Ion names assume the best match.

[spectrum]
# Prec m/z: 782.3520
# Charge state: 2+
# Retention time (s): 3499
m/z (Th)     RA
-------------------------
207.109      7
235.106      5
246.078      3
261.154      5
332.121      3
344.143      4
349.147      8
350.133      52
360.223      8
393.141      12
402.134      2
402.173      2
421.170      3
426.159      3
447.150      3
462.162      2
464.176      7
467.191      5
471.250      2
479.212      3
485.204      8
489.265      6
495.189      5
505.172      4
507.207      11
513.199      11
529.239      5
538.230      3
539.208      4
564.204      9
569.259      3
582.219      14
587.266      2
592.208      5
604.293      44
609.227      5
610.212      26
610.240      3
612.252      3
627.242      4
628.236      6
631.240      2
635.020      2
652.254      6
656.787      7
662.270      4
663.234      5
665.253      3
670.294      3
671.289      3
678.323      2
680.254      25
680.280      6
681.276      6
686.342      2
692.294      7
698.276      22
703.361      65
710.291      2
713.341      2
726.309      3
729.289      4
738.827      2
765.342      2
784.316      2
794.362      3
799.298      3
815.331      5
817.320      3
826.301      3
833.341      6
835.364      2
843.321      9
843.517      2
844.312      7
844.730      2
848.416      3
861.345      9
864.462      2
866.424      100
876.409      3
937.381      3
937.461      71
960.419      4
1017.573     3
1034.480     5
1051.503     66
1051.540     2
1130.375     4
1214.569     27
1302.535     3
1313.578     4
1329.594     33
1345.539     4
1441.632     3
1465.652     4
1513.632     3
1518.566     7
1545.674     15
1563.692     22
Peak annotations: y(2) at 261.154, y(3) at 360.223, y(4) at 489.265, y(5) at 604.293, y(6) at 703.361, y(7) at 866.424, y(8) at 937.461, y(9) at 1051.503, y(10) at 1214.569, y(11) at 1329.594, y(12)^2 at 738.827, b(2) at 235.106, b(3) at 350.133, b(4) at 513.199, b(5) at 627.242, b(6) at 698.276, b(7) at 861.345, b(8) at 960.419, y(4)-H2O at 471.250, y(5)-NH3 at 587.266, y(6)-NH3 at 686.342, y(7)-H2O at 848.416, y(9)-NH3 at 1034.480, y(11)-NH3^2 at 656.787, b(3)-H2O at 332.121, b(4)-H2O at 495.189, b(5)-H2O at 609.227, b(5)-NH3 at 610.212, b(7)-H2O at 843.321, b(7)-NH3 at 844.312, a(2) at 207.109, a(4) at 485.204, a(7) at 833.341, precursor at 1563.692, int(VDE) at 344.143, int(YNA) at 349.147, int(DYN) at 393.141, int(DYNA) at 464.176, int(YVDE) at 507.207
Peptide: SFDYNAYVDEVNK
Est. probability: 99%
Precursor error: +0.3 ppm; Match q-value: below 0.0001; Precursor neutral mass: 1562.689 Da

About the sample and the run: The proteins had been digested by trypsin. MS used: timsTOF Pro.